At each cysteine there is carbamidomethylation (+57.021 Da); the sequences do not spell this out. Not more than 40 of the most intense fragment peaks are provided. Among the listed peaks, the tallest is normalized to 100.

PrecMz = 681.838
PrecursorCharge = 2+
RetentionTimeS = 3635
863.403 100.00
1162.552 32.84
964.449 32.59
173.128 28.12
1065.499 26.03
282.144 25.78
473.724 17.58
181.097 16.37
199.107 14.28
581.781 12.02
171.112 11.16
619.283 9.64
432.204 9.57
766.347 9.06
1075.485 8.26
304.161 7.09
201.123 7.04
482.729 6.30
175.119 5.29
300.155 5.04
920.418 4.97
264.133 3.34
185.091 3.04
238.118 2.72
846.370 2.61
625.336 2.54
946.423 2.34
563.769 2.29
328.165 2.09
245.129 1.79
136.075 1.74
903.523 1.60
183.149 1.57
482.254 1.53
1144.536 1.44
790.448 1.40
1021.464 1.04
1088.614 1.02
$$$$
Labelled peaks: internal-PT-CO 171.112, a2 173.128, y1 175.119, internal-PT-H2O 181.097, internal-PT 199.107, b2 201.123, internal-PF 245.129, internal-PTT-H2O 282.144, internal-PTT 300.155, y2 304.161, y6++ 432.204, y7-H2O++ 473.724, y7++ 482.729, y9++ 581.781, y4 619.283, y5 766.347, y6-NH3 846.370, y6 863.403, y7 964.449, y8 1065.499, y9-H2O 1144.536, y9 1162.552
Rank 1: SLPTTPFWEER (99%)
Elemental formula: C63H91N15O19; Explained intensity: 90%; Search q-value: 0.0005; From protein: Peptidase A1 domain-containing protein (SMACR_08186, A0A8S8ZKI9); Protein positions: 107-117; Taxon: Sordaria macrospora; Residues the ladder does not order: S1-L2, W8-E9

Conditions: Sampled organism(s): Sordaria macrospora. Experimental condition: strain: R19027 (wild type); genotype: wild type; genome: PRJNA391581; material: mycelium; time: 7 days; medium: BMM liquid medium; method: trypsin digestion, pH 8. Proteolytic enzyme: trypsin.